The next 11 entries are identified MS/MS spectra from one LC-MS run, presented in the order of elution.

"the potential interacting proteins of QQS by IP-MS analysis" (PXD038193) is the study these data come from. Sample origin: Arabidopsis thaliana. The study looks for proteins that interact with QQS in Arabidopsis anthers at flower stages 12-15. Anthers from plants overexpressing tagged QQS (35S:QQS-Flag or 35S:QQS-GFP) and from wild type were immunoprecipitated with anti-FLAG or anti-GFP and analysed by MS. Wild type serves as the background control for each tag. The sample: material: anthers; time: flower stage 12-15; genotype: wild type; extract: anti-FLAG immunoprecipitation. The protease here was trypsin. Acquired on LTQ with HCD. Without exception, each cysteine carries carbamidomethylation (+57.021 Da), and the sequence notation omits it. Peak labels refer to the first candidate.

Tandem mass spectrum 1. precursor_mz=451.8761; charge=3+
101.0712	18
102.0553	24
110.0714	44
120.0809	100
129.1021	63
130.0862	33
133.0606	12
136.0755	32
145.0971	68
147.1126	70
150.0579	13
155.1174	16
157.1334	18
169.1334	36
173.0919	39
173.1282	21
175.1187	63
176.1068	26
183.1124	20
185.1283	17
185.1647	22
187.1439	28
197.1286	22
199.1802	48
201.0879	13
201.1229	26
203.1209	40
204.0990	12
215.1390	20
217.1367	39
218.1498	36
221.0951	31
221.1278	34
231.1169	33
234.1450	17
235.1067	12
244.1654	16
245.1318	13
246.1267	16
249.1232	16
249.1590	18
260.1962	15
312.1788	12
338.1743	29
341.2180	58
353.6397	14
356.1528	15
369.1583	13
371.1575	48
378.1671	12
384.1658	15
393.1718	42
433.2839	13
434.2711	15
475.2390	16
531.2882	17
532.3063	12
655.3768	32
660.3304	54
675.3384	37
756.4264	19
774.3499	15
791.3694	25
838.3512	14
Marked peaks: 175.1187 y1 +R; 312.1788 y2 +H; 475.2390 y3 +Y; 369.1583 y5^2 +M(ox)D; 838.3512 y6 +T; 173.0919 b2 +TA; 774.3499 y6-64; 145.0971 a2; 102.0553 imm. E; 110.0714 imm. H; 136.0755 imm. Y
Interpretation: TAETLTM(ox)DYHR
Confidence: confident
Not ruled out: none close
Intensity explained: 19%
Backbone bonds with an ion: 6 of 10

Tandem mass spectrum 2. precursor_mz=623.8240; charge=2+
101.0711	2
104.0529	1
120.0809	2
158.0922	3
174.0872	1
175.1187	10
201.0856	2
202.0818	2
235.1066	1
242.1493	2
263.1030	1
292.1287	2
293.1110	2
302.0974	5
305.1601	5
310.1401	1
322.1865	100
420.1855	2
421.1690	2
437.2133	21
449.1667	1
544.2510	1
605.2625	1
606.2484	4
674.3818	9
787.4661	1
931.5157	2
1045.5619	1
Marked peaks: 175.1187 y1 +R; 674.3818 y6; 787.4661 y7 +L; 931.5157 y9 +GS; 1045.5619 y10 +N; 202.0818 b2 +NS; 158.0922 y1-17; 174.0872 a2
Interpretation: NSNGSLPTSTIR
Confidence: fairly confident
Not ruled out: none close
Intensity explained: 16%
Backbone bonds with an ion: 5 of 11
Protein match: Succinate dehydrogenase [ubiquinone] flavoprotein subunit 1, mitochondrial (SDH1-1, O82663)
Species: Arabidopsis thaliana

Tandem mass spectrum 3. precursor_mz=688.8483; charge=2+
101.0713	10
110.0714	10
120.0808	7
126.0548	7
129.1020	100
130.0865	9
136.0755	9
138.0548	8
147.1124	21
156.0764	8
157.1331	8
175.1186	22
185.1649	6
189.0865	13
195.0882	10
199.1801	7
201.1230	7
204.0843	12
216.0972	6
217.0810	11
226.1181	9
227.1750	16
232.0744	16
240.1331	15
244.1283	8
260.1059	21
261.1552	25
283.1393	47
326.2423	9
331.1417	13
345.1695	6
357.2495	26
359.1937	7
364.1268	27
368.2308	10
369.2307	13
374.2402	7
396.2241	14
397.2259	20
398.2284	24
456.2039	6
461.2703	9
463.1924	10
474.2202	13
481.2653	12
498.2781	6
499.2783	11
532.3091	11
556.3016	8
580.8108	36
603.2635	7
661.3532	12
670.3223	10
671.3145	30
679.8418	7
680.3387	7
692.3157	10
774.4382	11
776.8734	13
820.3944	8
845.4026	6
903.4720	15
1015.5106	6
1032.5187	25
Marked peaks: 147.1124 y1 +K; 261.1552 y2 +N; 374.2402 y3 +L; 461.2703 y4 +S; 532.3091 y5 +A; 661.3532 y6 +E; 774.4382 y7 +L; 903.4720 y8 +E; 1032.5187 y9 +E; 580.8108 y10^2 +K; 217.0810 b2 +SE; 474.2202 b4 +KE; 603.2635 b5 +E; 845.4026 b7 +LE; 129.1020 y1-18; 130.0865 y1-17; 244.1283 y2-17; 1015.5106 y9-17; 456.2039 b4-18; 189.0865 a2; 679.8418 precursor-18^2; 680.3387 precursor-17^2
Interpretation: SEKEELEASLNK
Confidence: confident
Not ruled out: none close
Intensity explained: 40%
Backbone bonds with an ion: 10 of 11

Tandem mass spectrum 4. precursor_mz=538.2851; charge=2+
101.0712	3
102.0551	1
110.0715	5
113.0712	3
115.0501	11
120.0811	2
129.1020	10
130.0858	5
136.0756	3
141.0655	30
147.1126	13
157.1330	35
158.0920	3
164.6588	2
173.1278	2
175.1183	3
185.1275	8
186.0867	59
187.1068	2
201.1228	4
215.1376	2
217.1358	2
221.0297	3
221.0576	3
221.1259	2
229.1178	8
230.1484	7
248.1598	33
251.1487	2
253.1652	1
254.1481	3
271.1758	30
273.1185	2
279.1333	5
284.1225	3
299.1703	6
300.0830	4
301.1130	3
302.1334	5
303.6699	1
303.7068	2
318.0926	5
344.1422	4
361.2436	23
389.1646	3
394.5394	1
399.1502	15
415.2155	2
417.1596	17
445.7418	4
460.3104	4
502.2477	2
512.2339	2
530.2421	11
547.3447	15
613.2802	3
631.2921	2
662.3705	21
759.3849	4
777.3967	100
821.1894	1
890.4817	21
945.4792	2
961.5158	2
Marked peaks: 147.1126 y1 +K; 248.1598 y2 +T; 361.2436 y3 +I; 460.3104 y4 +V; 547.3447 y5 +S; 662.3705 y6 +D; 777.3967 y7 +D; 890.4817 y8 +I; 445.7418 y8^2; 961.5158 y9 +A; 115.0501 b2 +GG; 186.0867 b3 +A; 299.1703 b4 +I; 129.1020 y1-18; 130.0858 y1-17; 230.1484 y2-18; 759.3849 y7-18; 158.0920 a3; 271.1758 a4; 157.1330 internal AI-28; 185.1275 internal AI; 187.1068 internal SV; 201.1228 internal ID-28; 215.1376 internal IT; 229.1178 internal ID; 284.1225 internal DSV-18; 300.0830 internal DDS-18; 302.1334 internal DSV; 318.0926 internal DDS; 344.1422 internal IDD; 415.2155 internal DSVI; 417.1596 internal DDSV
Interpretation: GGAIDDSVITK
Confidence: confident
Not ruled out: none close
Intensity explained: 79%
Backbone bonds with an ion: 9 of 10

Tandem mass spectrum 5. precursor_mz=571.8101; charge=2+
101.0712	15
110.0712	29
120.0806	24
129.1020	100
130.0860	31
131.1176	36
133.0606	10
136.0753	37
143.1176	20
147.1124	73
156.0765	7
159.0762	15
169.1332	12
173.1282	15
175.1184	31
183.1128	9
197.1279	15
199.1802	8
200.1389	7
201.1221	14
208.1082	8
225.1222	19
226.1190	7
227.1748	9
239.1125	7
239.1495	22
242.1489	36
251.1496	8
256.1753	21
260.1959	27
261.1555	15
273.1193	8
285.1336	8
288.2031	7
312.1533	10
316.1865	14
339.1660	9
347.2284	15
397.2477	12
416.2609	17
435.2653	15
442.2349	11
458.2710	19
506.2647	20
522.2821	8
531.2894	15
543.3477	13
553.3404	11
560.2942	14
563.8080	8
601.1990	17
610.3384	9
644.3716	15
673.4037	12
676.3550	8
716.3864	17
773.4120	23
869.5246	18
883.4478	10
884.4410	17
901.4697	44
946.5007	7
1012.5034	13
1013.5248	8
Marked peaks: 175.1184 y1 +R; 288.2031 y2 +L; 416.2609 y3 +Q; 531.2894 y4 +D; 644.3716 y5 +L; 773.4120 y6 +E; 901.4697 y7 +Q; 242.1489 b2 +LQ; 884.4410 y7-17; 442.2349 y7-18^2; 1012.5034 y8-17; 506.2647 y8-18^2; 225.1222 b2-17; 101.0712 imm. Q
Interpretation: LQQELDQLR
Confidence: confident
Not ruled out: none close
Intensity explained: 25%
Backbone bonds with an ion: 7 of 8
Protein match: Vesicle-associated protein 1-2 (PVA12, Q9SHC8)
Species: Arabidopsis thaliana

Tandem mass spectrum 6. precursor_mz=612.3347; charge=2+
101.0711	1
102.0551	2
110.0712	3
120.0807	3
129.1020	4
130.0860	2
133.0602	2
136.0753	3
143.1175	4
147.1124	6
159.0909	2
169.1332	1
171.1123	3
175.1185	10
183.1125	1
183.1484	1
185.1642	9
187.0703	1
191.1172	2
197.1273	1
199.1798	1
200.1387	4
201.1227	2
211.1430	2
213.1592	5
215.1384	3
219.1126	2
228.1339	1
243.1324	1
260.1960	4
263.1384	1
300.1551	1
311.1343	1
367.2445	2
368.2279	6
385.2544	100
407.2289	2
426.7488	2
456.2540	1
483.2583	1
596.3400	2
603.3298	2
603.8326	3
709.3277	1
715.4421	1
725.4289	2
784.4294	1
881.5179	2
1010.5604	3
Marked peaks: 147.1124 y1 +K; 260.1960 y2 +L; 426.7488 y7^2; 243.1324 b2 +EL; 129.1020 y1-18; 130.0860 y1-17; 102.0551 a1; 215.1384 a2; 603.3298 precursor-18^2; 101.0711 imm. Q; 110.0712 imm. H; 603.8326 precursor-18^2 isotope
Interpretation: ELEHVQVELK
Confidence: fairly confident
Not ruled out: none close
Intensity explained: 15%
Backbone bonds with an ion: 4 of 9

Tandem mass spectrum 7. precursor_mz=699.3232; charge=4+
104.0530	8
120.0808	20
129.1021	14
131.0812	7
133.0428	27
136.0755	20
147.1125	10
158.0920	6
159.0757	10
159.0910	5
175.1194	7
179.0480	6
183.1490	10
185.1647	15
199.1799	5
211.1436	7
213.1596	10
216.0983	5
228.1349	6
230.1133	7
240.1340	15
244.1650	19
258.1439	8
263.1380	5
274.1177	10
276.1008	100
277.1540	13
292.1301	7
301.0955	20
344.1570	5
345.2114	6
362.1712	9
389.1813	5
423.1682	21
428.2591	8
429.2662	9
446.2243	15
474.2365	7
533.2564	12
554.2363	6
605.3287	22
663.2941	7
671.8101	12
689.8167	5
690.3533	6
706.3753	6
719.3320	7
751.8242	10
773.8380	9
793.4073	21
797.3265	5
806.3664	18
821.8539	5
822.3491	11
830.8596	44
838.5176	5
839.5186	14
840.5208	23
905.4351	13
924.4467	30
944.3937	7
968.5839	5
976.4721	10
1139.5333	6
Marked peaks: 147.1125 y1 +K; 244.1650 y2 +P; 345.2114 y3 +T; 605.3287 y5 +PY; 706.3753 y6 +T; 793.4073 y7 +S; 924.4467 y8 +M; 159.0757 b2 +GT; 773.8380 b14^2; 830.8596 b15^2 +N; 554.2363 b15^3; 129.1021 y1-18; 301.0955 b3-18; 821.8539 b15-18^2; 822.3491 b15-17^2; 131.0812 a2; 344.1570 internal TPY-18; 362.1712 internal TPY; 104.0530 imm. M; 133.0428 imm. C(cam); 136.0755 imm. Y
Interpretation: GTCPALIHTHDNDNNPLMSTPYTPK
Confidence: fairly confident
Not ruled out: none close
Intensity explained: 38%
Backbone bonds with an ion: 10 of 24

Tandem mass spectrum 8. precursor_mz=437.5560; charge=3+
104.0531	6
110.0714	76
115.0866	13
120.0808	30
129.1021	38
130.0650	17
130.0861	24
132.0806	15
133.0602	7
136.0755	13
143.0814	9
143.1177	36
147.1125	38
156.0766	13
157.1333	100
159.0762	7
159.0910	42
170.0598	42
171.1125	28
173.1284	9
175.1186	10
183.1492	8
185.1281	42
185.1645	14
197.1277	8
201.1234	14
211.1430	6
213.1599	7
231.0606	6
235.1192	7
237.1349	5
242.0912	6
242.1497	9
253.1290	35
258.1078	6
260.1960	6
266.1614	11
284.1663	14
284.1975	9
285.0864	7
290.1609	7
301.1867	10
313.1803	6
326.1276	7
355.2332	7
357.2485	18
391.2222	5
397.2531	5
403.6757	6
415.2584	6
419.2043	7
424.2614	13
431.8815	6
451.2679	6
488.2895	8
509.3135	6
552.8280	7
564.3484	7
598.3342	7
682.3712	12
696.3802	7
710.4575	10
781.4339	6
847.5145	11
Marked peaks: 147.1125 y1 +K; 260.1960 y2 +L; 357.2485 y3 +P; 488.2895 y4 +M; 313.1803 y5^2 +H; 682.3712 y6 +G; 781.4339 y7 +V; 391.2222 y7^2; 129.1021 y1-18; 130.0861 y1-17; 431.8815 precursor-17^3; 326.1276 internal GHM; 104.0531 imm. M; 110.0714 imm. H; 159.0910 imm. W
Interpretation: WDDLVGHMPLK
Confidence: confident
Not ruled out: none close
Intensity explained: 30%
Backbone bonds with an ion: 7 of 10

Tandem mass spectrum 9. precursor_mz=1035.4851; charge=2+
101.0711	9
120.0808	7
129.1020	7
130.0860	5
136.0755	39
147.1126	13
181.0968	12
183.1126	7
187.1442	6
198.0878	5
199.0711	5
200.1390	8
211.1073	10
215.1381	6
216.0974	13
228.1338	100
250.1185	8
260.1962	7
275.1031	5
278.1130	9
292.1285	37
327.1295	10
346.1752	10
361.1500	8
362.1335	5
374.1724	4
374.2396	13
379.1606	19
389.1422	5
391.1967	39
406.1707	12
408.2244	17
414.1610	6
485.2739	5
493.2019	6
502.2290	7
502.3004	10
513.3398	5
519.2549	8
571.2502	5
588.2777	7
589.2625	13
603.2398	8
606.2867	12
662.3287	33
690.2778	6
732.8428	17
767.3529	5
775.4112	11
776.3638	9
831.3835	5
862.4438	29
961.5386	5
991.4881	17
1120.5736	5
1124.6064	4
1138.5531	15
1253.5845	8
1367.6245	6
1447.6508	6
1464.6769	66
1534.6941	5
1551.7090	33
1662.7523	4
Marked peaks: 147.1126 y1 +K; 260.1962 y2 +L; 374.2396 y3 +N; 502.3004 y4 +Q; 662.3287 y5 +C; 775.4112 y6 +L; 862.4438 y7 +S; 991.4881 y8 +E; 1138.5531 y9 +F; 1253.5845 y10 +D; 1367.6245 y11 +N; 1464.6769 y12 +P; 732.8428 y12^2; 1551.7090 y13 +S; 776.3638 y13^2; 228.1338 b2 +LN; 391.1967 b3 +Y; 519.2549 b4 +Q; 606.2867 b5 +S; 129.1020 y1-18; 130.0860 y1-17; 485.2739 y4-17; 1447.6508 y12-17; 1534.6941 y13-17; 767.3529 y13-18^2; 1662.7523 y14-17; 831.3835 y14-18^2; 211.1073 b2-17; 374.1724 b3-17; 502.2290 b4-17; 588.2777 b5-18; 589.2625 b5-17; 200.1390 a2; 198.0878 internal QS-18; 216.0974 internal QS; 250.1185 internal NY-28; 278.1130 internal NY; 292.1285 internal YQ; 327.1295 internal PND; 361.1500 internal YQS-18; 379.1606 internal YQS; 406.1707 internal NYQ; 414.1610 internal SPND; 493.2019 internal NYQS; 603.2398 internal PNDFE; 101.0711 imm. Q; 120.0808 imm. F; 136.0755 imm. Y
Interpretation: LNYQSPNDFESLCQNLK
Confidence: confident
Not ruled out: none close
Intensity explained: 87%
Backbone bonds with an ion: 15 of 16

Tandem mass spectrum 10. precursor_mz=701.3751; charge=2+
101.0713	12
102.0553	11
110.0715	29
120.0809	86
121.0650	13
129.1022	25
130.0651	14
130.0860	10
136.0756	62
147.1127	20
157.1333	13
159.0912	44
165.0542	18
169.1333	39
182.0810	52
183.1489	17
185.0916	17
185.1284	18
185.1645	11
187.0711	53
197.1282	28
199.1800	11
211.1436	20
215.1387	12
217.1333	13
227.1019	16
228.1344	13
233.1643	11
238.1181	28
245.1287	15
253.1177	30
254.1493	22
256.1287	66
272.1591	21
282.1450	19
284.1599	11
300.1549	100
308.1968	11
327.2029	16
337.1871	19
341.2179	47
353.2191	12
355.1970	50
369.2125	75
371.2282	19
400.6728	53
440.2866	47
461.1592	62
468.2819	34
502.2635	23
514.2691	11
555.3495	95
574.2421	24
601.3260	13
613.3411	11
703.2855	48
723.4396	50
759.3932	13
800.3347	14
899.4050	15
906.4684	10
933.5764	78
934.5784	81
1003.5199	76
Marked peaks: 147.1127 y1 +K; 759.3932 y7; 906.4684 y8 +F; 1003.5199 y9 +P; 502.2635 y9^2; 187.0711 b2 +EG; 300.1549 b3 +L; 129.1022 y1-18; 130.0860 y1-17; 282.1450 b3-18; 102.0553 a1; 272.1591 a3; 101.0713 imm. Q; 120.0809 imm. F
Interpretation: EGLVPFLDNAAQK
Confidence: confident
Not ruled out: none close
Intensity explained: 24%
Backbone bonds with an ion: 6 of 12

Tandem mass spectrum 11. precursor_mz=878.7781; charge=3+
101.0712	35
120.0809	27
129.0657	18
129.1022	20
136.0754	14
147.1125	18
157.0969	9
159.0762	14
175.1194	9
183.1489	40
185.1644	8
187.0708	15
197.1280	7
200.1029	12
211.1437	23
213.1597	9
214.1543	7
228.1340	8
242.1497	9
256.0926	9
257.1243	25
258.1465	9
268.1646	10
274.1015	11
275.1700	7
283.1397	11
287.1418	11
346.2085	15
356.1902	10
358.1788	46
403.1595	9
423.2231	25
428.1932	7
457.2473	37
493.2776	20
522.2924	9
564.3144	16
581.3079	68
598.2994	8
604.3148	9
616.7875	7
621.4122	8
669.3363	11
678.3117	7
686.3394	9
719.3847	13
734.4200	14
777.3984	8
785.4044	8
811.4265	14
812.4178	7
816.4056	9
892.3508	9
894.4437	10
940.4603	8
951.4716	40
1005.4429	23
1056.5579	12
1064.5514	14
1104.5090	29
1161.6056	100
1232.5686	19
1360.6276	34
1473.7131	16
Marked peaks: 147.1125 y1 +K; 275.1700 y2 +Q; 346.2085 y3 +A; 493.2776 y4 +F; 564.3144 y5 +A; 734.4200 y7 +GL; 894.4437 y8 +C; 951.4716 y9 +G; 1064.5514 y10 +L; 1161.6056 y11 +P; 581.3079 y11^2; 187.0708 b2 +DA; 274.1015 b3 +S; 892.3508 b9; 1005.4429 b10 +I; 1104.5090 b11 +V; 1232.5686 b13 +GA; 616.7875 b13^2; 1360.6276 b14 +Q; 1473.7131 b15 +I; 129.1022 y1-18; 258.1465 y2-17; 256.0926 b3-18; 403.1595 b4-18; 159.0762 a2; 129.0657 internal GA; 157.0969 internal VG; 183.1489 internal IP-28; 185.1644 internal IV-28; 200.1029 internal AQ; 211.1437 internal IP; 213.1597 internal IV; 214.1543 internal QI-28; 228.1340 internal VGA; 242.1497 internal QI; 257.1243 internal GAQ; 268.1646 internal PLG; 356.1902 internal VGAQ; 428.1932 internal PLGC; 598.2994 internal PLGCGL; 101.0712 imm. Q; 120.0809 imm. F; 136.0754 imm. Y
Interpretation: DASFYGGHGIVGAQIPLGCGLAFAQK
Confidence: confident
Not ruled out: none close
Intensity explained: 75%
Backbone bonds with an ion: 17 of 25